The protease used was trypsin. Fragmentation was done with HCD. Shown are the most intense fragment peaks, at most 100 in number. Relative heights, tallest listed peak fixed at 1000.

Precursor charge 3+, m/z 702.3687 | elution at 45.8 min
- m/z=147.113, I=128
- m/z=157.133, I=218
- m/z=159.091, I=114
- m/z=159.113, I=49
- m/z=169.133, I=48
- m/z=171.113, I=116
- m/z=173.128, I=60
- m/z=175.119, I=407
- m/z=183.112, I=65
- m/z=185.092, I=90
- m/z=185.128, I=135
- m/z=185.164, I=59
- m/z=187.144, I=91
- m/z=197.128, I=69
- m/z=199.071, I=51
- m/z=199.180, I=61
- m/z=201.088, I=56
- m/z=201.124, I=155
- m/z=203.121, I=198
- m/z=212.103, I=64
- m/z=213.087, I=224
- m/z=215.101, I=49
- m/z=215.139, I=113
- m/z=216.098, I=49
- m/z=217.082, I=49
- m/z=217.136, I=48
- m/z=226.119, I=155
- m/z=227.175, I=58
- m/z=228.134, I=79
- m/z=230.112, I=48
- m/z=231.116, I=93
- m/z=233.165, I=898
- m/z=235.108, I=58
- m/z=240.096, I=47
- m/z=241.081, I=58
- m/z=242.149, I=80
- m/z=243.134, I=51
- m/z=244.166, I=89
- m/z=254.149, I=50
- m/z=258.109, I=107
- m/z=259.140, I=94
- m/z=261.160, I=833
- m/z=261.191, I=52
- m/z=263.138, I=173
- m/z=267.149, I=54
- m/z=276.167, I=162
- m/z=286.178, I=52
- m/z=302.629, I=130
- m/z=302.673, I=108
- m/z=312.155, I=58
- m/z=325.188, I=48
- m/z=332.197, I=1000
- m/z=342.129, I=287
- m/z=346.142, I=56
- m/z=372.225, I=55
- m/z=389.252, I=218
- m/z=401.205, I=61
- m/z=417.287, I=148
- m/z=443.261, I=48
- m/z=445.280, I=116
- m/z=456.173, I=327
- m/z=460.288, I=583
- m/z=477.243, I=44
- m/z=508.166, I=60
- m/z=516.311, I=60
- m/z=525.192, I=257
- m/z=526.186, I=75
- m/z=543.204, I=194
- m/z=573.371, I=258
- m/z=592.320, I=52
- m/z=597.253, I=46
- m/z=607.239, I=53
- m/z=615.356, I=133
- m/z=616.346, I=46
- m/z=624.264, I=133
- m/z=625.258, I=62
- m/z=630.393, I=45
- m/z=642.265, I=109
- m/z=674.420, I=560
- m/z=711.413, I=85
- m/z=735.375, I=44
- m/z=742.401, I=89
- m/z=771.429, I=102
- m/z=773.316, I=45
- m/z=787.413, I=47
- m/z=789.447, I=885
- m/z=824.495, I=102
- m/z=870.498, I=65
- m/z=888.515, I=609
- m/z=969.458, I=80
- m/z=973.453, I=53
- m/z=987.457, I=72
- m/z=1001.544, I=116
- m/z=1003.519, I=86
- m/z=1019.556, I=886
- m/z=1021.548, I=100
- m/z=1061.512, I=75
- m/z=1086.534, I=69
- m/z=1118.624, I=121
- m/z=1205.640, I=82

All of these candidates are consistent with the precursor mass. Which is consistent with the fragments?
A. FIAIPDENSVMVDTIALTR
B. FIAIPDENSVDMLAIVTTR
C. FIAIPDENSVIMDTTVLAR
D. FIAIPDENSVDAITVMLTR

A fits best.

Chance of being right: 99%
Fragment assignments: internal IA-CO (157.133), y1+ (175.119), internal PD-CO (185.092), internal IA (185.128), internal TI-CO (187.144), internal TI-H2O (197.128), internal DT-H2O (199.071), internal VM-CO (203.121), internal PD (213.087), internal VD (215.101), internal TI (215.139), internal DT (217.082), internal VM (231.116), a2+ (233.165), y2-NH3+ (259.140), b2+ (261.160), y2+ (276.167), internal TIA (286.178), b3+ (332.197), internal PDE (342.129), internal MVD (346.142), y3-NH3+ (372.225), y3+ (389.252), internal DTIA (401.205), a4+ (417.287), y4-NH3+ (443.261), b4+ (445.280), internal PDEN (456.173), y4+ (460.288), internal PDENS (543.204), y5+ (573.371), y6+ (674.420), y7-H2O+ (771.429), y7+ (789.447), y8-H2O+ (870.498), y8+ (888.515), y9-H2O+ (1001.544), y9+ (1019.556), y10+ (1118.624)